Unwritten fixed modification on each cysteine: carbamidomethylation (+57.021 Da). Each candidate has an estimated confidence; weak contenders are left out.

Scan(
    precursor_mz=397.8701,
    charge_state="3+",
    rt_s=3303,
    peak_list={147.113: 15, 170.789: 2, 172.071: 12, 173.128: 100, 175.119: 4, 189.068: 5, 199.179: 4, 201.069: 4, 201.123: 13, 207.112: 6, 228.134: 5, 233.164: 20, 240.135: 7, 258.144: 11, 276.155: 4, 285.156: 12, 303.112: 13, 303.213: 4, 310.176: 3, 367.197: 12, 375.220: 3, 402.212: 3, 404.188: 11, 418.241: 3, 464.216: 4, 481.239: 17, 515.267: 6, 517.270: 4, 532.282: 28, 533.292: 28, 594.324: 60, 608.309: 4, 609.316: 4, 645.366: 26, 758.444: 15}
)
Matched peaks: 147.11 -> y1, 303.21 -> y2, 418.24 -> y3, 532.28 -> y4, 645.37 -> y5, 758.44 -> y6, 303.11 -> b3
Ranking:
* MNGMLLNDRK (confidence 99%)
Modifications: none
Chemical formula: C48H86N16O15S2
Precursor mass error: -1.3 ppm
Order not fixed by the main ion series: M1-G3

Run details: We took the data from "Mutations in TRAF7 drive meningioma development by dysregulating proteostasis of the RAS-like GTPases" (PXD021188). Species sampled: Homo sapiens. Experimental condition: material: primary meningeal cells; extract: tryptic digest, total proteome. The protein sample was treated with trypsin for digestion. MS used: Q Exactive HF.